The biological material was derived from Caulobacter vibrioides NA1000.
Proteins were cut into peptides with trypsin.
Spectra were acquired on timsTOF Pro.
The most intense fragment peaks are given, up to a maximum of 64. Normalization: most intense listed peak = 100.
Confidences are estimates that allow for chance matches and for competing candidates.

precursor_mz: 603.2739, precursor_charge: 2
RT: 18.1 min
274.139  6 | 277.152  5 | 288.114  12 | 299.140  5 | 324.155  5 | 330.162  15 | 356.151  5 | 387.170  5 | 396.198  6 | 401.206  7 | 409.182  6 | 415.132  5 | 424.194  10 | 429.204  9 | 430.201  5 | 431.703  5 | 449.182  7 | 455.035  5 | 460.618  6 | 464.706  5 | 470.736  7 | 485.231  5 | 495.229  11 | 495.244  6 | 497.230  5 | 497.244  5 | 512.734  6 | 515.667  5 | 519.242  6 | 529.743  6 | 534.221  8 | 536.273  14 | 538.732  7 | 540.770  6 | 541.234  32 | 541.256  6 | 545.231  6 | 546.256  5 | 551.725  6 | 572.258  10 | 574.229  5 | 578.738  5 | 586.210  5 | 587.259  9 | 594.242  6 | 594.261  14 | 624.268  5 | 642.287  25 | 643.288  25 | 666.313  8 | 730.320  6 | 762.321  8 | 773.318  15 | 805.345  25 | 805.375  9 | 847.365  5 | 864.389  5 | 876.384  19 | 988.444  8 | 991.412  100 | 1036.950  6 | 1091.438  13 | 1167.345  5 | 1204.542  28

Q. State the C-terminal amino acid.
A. Glutamate, i.e. E.

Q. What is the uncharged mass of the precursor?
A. 1204.533 Da [(m/z − 1.00728) × 2].

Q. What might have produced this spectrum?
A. LTDAYTGGHAAE - high

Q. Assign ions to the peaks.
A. 541.234 (y6+), 642.287 (y7+), 805.345 (y8+), 876.384 (y9+), 991.412 (y10+), 330.162 (b3+), 401.206 (b4+), 529.743 (b11++), 409.182 (y4-H2O+), 624.268 (y7-H2O+), 546.256 (b5-H2O+), 485.231 (b10-H2O++), 594.261 (parent-H2O++)

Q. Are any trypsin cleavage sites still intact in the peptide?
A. Missed sites: 0.